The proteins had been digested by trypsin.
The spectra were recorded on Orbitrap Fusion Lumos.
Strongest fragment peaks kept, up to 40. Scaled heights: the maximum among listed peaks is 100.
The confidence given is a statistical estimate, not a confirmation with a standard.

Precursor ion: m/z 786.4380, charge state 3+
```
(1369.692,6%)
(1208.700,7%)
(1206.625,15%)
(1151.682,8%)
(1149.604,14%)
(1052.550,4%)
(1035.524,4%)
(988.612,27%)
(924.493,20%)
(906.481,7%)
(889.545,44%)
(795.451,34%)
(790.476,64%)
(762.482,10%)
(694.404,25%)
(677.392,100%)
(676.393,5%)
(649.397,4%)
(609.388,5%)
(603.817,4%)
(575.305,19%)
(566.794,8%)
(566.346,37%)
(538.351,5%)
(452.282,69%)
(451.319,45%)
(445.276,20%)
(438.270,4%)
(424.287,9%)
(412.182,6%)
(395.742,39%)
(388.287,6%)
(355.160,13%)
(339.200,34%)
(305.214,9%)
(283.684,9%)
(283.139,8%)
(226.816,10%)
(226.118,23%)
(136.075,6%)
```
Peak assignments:
136.08  imm Y
226.12  internal-PQ
283.14  internal-GPQ
305.21  whole tag
339.20  internal-PQI
355.16  internal-PQE
412.18  internal-GPQE
424.29  a1
438.27  internal-PQIV
451.32  y1
452.28  b1
566.35  y2
566.79  y7-17^2
575.31  y7^2
603.82  y8^2
649.40  a3
676.39  y3-18
677.39  b3
694.40  y3
762.48  a4
790.48  b4
795.45  y4
889.55  b5
906.48  y5-18
924.49  y5
988.61  b6
1035.52  y6-17
1052.55  y6
1149.60  y7
1151.68  b7
1206.63  y8
1208.70  b8
1369.69  y9
Peptide candidates:
1. (+304.21)-FPQIVVYGPQETQDK(+304.21) (confidence 0.99)
Chemical formula: C96[13C]14H171N21[15N]4O31
Theoretical neutral mass: 2356.2924 Da
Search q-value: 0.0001
Neutral mass: 2356.292 Da
Order taken from the database: P2-Q3